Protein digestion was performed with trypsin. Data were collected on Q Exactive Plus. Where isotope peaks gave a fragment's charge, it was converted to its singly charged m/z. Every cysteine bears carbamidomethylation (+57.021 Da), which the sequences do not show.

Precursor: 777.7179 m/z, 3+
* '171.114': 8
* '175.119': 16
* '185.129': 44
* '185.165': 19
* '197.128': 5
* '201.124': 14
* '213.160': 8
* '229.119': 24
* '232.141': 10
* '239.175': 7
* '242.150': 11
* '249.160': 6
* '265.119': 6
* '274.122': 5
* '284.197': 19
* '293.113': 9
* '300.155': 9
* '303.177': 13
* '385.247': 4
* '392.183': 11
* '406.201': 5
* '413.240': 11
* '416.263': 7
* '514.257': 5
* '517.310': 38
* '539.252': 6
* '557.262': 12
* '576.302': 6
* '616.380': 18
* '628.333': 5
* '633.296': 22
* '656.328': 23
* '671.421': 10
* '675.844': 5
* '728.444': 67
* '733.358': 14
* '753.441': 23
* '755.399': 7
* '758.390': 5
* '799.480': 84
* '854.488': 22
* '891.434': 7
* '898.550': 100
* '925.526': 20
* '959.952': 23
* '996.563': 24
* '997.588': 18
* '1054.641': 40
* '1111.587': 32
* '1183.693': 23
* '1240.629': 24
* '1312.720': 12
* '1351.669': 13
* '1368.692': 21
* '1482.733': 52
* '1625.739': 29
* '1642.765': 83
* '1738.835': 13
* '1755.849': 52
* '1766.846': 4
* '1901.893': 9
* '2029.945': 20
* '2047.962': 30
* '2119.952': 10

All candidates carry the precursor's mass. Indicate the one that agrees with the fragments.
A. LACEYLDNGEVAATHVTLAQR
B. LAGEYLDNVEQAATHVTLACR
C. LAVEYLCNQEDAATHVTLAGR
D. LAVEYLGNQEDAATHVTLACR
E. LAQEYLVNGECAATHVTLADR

Answer: C, LAVEYLCNQEDAATHVTLAGR. Matched fragment ions of the b and y series: 5 for A, 3 for B, 22 for C, 9 for D and 2 for E.

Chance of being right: 0.99
Fragment ions:
175.12 y1
232.14 y2
303.18 y3
416.26 y4
517.31 y5
616.38 y6
753.44 y7
854.49 y8
925.53 y9
996.56 y10
1111.59 y11
1240.63 y12
1368.69 y13
1482.73 y14
1642.77 y15
1755.85 y16
959.95 y17++
2047.96 y18
185.13 b2
284.20 b3
413.24 b4
576.30 b5
1351.67 y13-NH3
675.84 y13-H2O++
733.36 y14-NH3++
1625.74 y15-NH3
1738.84 y16-NH3
1901.89 y17-NH3
2029.95 y18-H2O
385.25 a4
171.11 internal AV
201.12 internal VT
229.12 internal VE
242.15 internal LAG
265.12 internal EY-CO
274.12 internal LC
293.11 internal EY
300.16 internal AVE
392.18 internal VEY
406.20 internal EYL